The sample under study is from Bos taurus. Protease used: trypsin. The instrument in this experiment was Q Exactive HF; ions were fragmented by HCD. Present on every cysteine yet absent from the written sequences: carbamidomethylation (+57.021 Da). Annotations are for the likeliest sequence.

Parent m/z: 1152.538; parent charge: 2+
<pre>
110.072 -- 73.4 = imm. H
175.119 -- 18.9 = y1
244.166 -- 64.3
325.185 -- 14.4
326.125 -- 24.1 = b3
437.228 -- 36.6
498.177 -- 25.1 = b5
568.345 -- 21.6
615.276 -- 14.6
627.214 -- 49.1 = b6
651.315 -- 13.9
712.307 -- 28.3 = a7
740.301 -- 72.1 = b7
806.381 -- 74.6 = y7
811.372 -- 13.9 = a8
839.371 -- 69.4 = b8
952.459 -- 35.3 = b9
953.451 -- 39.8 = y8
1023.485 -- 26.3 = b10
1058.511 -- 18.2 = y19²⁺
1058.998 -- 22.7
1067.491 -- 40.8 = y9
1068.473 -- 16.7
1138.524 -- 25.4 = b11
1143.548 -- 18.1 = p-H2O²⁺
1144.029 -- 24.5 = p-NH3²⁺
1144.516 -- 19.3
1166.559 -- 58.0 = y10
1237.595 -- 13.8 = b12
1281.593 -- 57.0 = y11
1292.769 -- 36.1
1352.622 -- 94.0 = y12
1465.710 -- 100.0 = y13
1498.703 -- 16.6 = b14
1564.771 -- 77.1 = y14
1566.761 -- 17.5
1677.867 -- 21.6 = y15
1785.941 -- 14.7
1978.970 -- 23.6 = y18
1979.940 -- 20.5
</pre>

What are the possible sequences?
MGHGDEIVLADVNFPSSSICR (secure)

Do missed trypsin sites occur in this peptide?
No missed sites.

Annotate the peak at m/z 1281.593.
The ion y11 accounts for m/z 1281.593: the last 11 residues (DVNFPSSSICR), charge 1+.